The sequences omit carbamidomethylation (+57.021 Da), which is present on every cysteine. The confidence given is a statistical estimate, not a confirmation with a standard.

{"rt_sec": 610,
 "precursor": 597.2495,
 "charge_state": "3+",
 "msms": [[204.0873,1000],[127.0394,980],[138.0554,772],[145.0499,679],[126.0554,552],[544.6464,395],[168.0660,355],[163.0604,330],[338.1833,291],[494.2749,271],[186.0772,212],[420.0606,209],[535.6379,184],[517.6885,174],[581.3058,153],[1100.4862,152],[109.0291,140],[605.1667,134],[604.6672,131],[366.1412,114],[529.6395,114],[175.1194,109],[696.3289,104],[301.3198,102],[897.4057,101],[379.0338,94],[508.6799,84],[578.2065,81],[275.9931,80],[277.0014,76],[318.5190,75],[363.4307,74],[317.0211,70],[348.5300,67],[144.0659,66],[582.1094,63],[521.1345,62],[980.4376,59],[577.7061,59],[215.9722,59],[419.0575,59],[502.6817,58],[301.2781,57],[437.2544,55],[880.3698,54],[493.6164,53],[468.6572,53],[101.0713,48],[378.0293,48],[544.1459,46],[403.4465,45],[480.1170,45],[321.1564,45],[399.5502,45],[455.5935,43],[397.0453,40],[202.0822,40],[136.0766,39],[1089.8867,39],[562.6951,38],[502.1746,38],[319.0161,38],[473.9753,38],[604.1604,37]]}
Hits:
1. SN[Glycan:HexNAc2Hex3]DSGVYR (strong)
Formula: C70H112N14O40
Calculated monoisotopic mass: 1788.7160 Da
Error: +5.9 ppm
Backbone bonds with an ion: 6 of 7
Source protein: Aggrecan core protein (ACAN, P16112)
Residues: 125-132
Precursor neutral mass: 1788.727 Da
What each peak is: 136.0766 -> immonium Y | 138.0554 -> HexNAc fragment oxonium | 144.0659 -> HexNAc fragment oxonium | 168.0660 -> HexNAc-2H2O oxonium | 175.1194 -> y(1) | 186.0772 -> HexNAc-H2O oxonium | 202.0822 -> b(2) | 204.0873 -> HexNAc oxonium | 321.1564 -> y(2)-17 | 338.1833 -> y(2) | 366.1412 -> HexHexNAc oxonium | 437.2544 -> y(3) | 494.2749 -> y(4) | 581.3058 -> y(5) | 696.3289 -> y(6) | 897.4057 -> Y0 | 1100.4862 -> Y1

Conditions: The biological source of the sample is Homo sapiens. An ex vivo human osteochondral explant model of post-traumatic osteoarthritis was used to study how injury plus inflammatory cytokines, with or without dexamethasone, affect cartilage and bone catabolism, and to find biomarkers of disease and drug response. Explants from several donors were left untreated, given dexamethasone, injured and exposed to TNF-alpha/IL-6/sIL-6R, or injured plus cytokines plus dexamethasone for 21 days. Pooled culture medium and cartilage tissue were analysed by label-free proteomics. Conditions of this sample: material: articular cartilage; clinical group: normal (Collins grade 0-1); treatment: no treatment; time: 21 days culture; medium: low-glucose phenol red-free DMEM. Proteins were cut into peptides with trypsin. Tandem mass spectra were obtained on Q Exactive HF-X by means of HCD fragmentation.